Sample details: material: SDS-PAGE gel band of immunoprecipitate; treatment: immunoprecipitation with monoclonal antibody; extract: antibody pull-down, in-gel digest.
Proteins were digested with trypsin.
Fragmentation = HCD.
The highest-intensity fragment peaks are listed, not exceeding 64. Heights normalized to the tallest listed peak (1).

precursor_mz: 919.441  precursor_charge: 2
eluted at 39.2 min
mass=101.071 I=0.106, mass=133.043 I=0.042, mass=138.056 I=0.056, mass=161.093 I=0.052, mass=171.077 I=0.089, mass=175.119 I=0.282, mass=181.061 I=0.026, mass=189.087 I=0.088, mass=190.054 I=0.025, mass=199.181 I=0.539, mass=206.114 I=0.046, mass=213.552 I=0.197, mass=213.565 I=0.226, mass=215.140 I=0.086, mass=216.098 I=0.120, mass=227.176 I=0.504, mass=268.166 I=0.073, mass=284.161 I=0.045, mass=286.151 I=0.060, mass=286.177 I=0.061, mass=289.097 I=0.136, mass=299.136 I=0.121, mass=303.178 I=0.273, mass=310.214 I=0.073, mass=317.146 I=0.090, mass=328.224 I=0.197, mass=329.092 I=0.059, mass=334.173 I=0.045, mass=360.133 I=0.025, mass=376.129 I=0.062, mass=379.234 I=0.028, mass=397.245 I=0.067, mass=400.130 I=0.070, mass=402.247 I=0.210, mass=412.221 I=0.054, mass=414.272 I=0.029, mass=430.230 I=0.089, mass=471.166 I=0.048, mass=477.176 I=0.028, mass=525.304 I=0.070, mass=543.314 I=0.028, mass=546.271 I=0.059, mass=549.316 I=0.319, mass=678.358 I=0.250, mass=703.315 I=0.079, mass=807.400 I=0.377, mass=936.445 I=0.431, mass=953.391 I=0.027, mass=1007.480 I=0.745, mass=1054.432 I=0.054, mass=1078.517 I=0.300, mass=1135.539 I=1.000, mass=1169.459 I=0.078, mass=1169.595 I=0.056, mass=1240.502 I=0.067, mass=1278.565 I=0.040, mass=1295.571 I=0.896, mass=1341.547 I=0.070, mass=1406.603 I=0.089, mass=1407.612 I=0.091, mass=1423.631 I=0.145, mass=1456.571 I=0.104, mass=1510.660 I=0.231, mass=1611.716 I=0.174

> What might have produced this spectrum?
LLTSQC[Carbamidomethyl]GAAEEEFVQR
Est. probability: 99%

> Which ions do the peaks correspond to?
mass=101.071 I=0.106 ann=immonium Q, mass=133.043 I=0.042 ann=immonium C(cam), mass=138.056 I=0.056 ann=?, mass=161.093 I=0.052 ann=int TS-CO, mass=171.077 I=0.089 ann=int TS-H2O, mass=175.119 I=0.282 ann=y1, mass=181.061 I=0.026 ann=?, mass=189.087 I=0.088 ann=int TS, mass=190.054 I=0.025 ann=?, mass=199.181 I=0.539 ann=a2, mass=206.114 I=0.046 ann=?, mass=213.552 I=0.197 ann=?, mass=213.565 I=0.226 ann=?, mass=215.140 I=0.086 ann=int LT, mass=216.098 I=0.120 ann=int SQ, mass=227.176 I=0.504 ann=b2, mass=268.166 I=0.073 ann=?, mass=284.161 I=0.045 ann=?, mass=286.151 I=0.060 ann=y2-NH3, mass=286.177 I=0.061 ann=?, mass=289.097 I=0.136 ann=int QC[Carbamidomethyl], mass=299.136 I=0.121 ann=int TSQ-H2O, mass=303.178 I=0.273 ann=y2, mass=310.214 I=0.073 ann=b3-H2O, mass=317.146 I=0.090 ann=int TSQ, mass=328.224 I=0.197 ann=b3, mass=329.092 I=0.059 ann=?, mass=334.173 I=0.045 ann=?, mass=360.133 I=0.025 ann=int C[Carbamidomethyl]GAA, mass=376.129 I=0.062 ann=int SQC[Carbamidomethyl], mass=379.234 I=0.028 ann=?, mass=397.245 I=0.067 ann=b4-H2O, mass=400.130 I=0.070 ann=?, mass=402.247 I=0.210 ann=y3, mass=412.221 I=0.054 ann=?, mass=414.272 I=0.029 ann=?, mass=430.230 I=0.089 ann=int LTSQ, mass=471.166 I=0.048 ann=?, mass=477.176 I=0.028 ann=int TSQC[Carbamidomethyl], mass=525.304 I=0.070 ann=b5-H2O, mass=543.314 I=0.028 ann=b5, mass=546.271 I=0.059 ann=?, mass=549.316 I=0.319 ann=y4, mass=678.358 I=0.250 ann=y5, mass=703.315 I=0.079 ann=y12-H2O++, mass=807.400 I=0.377 ann=y6, mass=936.445 I=0.431 ann=y7, mass=953.391 I=0.027 ann=?, mass=1007.480 I=0.745 ann=y8, mass=1054.432 I=0.054 ann=?, mass=1078.517 I=0.300 ann=y9, mass=1135.539 I=1.000 ann=y10, mass=1169.459 I=0.078 ann=?, mass=1169.595 I=0.056 ann=?, mass=1240.502 I=0.067 ann=?, mass=1278.565 I=0.040 ann=?, mass=1295.571 I=0.896 ann=y11, mass=1341.547 I=0.070 ann=?, mass=1406.603 I=0.089 ann=y12-NH3, mass=1407.612 I=0.091 ann=y12-NH3 isotope, mass=1423.631 I=0.145 ann=y12, mass=1456.571 I=0.104 ann=?, mass=1510.660 I=0.231 ann=y13, mass=1611.716 I=0.174 ann=y14

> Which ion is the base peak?
m/z 1135.539 is due to y10, that is, the last 10 residues (GAAEEEFVQR), charge 1+.

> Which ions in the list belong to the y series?
y1, y2, y3, y4, y5, y6, y7, y8, y9, y10, y11, y12, y13 and y14.

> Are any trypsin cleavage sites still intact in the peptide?
No missed sites.

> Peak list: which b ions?
b2, b3 and b5.